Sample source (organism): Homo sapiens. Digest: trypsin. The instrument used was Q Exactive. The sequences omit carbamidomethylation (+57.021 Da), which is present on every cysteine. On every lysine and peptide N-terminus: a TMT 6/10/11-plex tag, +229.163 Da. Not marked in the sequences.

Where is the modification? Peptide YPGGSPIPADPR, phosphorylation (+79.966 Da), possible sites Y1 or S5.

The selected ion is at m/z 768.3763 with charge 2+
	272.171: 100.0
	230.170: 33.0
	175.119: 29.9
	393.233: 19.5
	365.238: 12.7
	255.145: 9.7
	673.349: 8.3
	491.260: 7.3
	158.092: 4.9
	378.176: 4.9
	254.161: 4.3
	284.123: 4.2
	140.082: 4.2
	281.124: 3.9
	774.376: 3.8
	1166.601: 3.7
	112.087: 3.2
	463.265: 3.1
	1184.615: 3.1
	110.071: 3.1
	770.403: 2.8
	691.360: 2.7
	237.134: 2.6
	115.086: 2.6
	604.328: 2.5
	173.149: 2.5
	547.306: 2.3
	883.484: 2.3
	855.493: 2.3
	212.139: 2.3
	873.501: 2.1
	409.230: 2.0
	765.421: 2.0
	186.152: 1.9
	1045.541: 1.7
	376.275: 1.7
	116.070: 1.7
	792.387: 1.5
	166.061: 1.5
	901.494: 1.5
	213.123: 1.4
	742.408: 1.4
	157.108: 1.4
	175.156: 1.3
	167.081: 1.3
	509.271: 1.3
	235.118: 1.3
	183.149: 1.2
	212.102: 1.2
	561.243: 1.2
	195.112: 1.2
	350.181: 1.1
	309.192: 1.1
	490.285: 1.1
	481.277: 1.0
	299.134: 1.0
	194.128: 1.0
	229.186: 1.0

Putting the modification on S5 matches b1+ at 393.233, b3+ at 547.306 and b4+ at 604.328; putting it on Y1 does not. The modified site is S5, giving YPGGS(ph)PIPADPR.

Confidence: 99%
Peak assignments: y2+ (272.17), intact tag (230.17), y1+ (175.12), b1+ (393.23), a1+ (365.24), y2-NH3+ (255.15), b5-H3PO4+ (673.35), y1-NH3+ (158.09), y2-H2O+ (254.16), internal PAD (284.12), b10-H3PO4+ (1166.60), immonium R-NH3 (112.09), b6-H3PO4+ (770.40), b4+ (604.33), b3+ (547.31), b7-H3PO4+ (883.48), y7+ (765.42), y11-H3PO4+ (1045.54), y1-H2O+ (157.11), internal PGG (212.10), b2+ (490.29)